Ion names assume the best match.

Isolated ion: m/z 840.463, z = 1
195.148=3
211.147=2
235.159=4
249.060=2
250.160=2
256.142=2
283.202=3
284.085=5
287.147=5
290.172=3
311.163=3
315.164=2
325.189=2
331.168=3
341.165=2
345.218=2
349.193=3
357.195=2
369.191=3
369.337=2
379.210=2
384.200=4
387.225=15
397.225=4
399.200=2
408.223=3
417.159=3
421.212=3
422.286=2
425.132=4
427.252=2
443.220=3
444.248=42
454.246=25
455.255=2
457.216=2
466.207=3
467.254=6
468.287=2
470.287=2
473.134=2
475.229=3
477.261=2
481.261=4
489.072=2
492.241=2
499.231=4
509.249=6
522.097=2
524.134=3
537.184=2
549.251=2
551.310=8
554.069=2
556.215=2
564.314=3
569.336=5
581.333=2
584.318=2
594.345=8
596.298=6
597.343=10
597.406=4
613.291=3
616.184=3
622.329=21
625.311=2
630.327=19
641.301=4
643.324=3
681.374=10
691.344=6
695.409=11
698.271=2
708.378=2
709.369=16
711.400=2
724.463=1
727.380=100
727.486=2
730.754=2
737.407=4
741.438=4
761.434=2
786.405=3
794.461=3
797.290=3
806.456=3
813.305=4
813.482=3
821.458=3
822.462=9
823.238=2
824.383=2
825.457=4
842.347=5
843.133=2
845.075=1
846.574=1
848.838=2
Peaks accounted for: 211.147 b2+; 290.172 y3+; 341.165 internal-PWG; 387.225 y4+; 397.225 b3+; 444.248 y5+; 454.246 b4+; 455.255 b4+ isotope; 509.249 internal-PWGPA; 630.327 y6+; 681.374 a7+; 709.369 b7+; 727.380 y7+
Leading candidate: IPWGPASI (99%)
Modified residues: none
Molecular formula: C41H61N9O10
Explained intensity: 45%
Backbone bonds with an ion: 6 of 7
Precursor neutral mass: 839.456 Da
Residues whose order the peaks leave open: A6-S7

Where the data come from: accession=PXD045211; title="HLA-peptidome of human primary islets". Species: Homo sapiens. Sample details: material: pancreatic islets; clinical group: non-diabetic donor; treatment: none (untreated); extract: HLA class I-bound peptides (W6/32 immunoprecipitation). A protease was not used on the sample before the peptides were measured. Measurements were performed with timsTOF SCP as the instrument.